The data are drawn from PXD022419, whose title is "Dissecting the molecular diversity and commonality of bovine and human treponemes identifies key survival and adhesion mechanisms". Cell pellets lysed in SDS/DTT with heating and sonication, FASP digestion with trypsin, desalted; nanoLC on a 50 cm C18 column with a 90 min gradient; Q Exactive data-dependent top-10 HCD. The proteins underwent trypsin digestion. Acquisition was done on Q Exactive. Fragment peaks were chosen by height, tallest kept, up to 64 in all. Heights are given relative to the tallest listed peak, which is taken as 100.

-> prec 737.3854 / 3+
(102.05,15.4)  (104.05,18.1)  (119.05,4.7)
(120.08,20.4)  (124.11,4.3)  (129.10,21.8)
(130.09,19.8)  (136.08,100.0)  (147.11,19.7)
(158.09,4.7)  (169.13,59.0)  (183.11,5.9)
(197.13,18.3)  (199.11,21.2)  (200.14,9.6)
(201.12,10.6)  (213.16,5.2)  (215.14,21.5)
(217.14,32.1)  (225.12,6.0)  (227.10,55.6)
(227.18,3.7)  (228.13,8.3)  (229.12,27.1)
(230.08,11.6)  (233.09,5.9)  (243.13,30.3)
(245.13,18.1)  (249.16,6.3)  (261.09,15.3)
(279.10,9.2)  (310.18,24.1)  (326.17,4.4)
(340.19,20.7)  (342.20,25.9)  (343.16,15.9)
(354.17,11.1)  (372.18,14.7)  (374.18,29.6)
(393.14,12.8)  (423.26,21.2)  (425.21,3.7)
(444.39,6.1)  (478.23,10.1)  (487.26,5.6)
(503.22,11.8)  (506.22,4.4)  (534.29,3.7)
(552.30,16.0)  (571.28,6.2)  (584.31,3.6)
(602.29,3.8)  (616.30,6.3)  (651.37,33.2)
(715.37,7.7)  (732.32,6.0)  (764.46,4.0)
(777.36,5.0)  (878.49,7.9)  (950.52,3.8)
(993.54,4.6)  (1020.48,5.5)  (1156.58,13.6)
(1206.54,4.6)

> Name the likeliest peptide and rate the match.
{"LMELEVPEIYDNIVELYK": "99%"}

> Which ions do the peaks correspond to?
102.05 (imm(E)); 104.05 (imm(M)); 129.10 (y_1-H2O); 130.09 (y_1-NH3); 136.08 (imm(Y)); 147.11 (y_1); 217.14 (a_2); 245.13 (b_2); 310.18 (y_2); 326.17 (int(EVP)); 340.19 (int(PEI)); 342.20 (int(LEV)); 343.16 (int(DNI)); 354.17 (int(ELE-H2O)); 372.18 (int(ELE)); 374.18 (b_3); 393.14 (int(YDN)); 423.26 (y_3); 487.26 (b_4); 503.22 (int(MELE)); 534.29 (y_4-H2O); 552.30 (y_4); 616.30 (b_5); 651.37 (y_5); 715.37 (b_6); 732.32 (int(PEIYDN)); 764.46 (y_6); 878.49 (y_7); 993.54 (y_8); 1156.58 (y_9)

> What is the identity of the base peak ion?
m/z 136.08 is imm(Y): the immonium ion of tyrosine.

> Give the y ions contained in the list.
y1, y2, y3, y4, y5, y6, y7, y8 and y9.